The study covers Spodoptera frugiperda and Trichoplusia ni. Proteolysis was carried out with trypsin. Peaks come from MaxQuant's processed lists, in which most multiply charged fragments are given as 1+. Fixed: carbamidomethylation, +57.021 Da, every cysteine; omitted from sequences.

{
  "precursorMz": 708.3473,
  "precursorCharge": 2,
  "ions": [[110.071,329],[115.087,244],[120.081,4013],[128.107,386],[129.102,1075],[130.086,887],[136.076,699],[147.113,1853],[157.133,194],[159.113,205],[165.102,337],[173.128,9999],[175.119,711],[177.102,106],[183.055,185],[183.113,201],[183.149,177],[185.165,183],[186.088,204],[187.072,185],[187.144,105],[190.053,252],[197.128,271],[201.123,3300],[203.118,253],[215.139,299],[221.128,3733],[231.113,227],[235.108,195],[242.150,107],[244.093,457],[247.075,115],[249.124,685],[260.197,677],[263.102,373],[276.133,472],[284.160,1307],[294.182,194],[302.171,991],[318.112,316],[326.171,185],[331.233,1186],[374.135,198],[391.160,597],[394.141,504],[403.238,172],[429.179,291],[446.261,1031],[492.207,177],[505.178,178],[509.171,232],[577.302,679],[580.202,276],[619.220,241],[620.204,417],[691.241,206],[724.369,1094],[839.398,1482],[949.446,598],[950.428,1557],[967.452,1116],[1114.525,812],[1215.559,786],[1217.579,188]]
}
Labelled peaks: 173.128 -> a2, 120.081 -> imm. F, 221.128 -> int TF-CO, 201.123 -> b2, 147.113 -> y1, 950.428 -> y8-NH3, 839.398 -> b7, 284.160 -> b3-H2O, 331.233 -> y3, 967.452 -> y8, 724.369 -> y6, 129.102 -> y1-H2O, 446.261 -> y4, 302.171 -> b3, 130.086 -> y1-NH3, 1114.525 -> y9, 249.124 -> int TF, 577.302 -> b5, 260.197 -> y2, 949.446 -> y8-H2O, 391.160 -> int FQD, 394.141 -> int DFM, 276.133 -> int FQ, 244.093 -> int QD, 263.102 -> int DF, 318.112 -> int MDA, 215.139 -> int IT, 197.128 -> int IT-H2O, 509.171 -> int DFMD, 231.113 -> int TF-H2O, 183.113 -> b2-H2O, 235.108 -> int DF-CO, 187.072 -> int DA, 492.207 -> int TFQD, 247.075 -> int MD, 187.144 -> int IT-CO
Top candidate: SITFQDFMDALK
Probability: 0.99
Other possibilities: none close
Mods: none
Theoretical neutral mass: 1414.6803 Da
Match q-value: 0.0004
Neutral mass: 1414.680 Da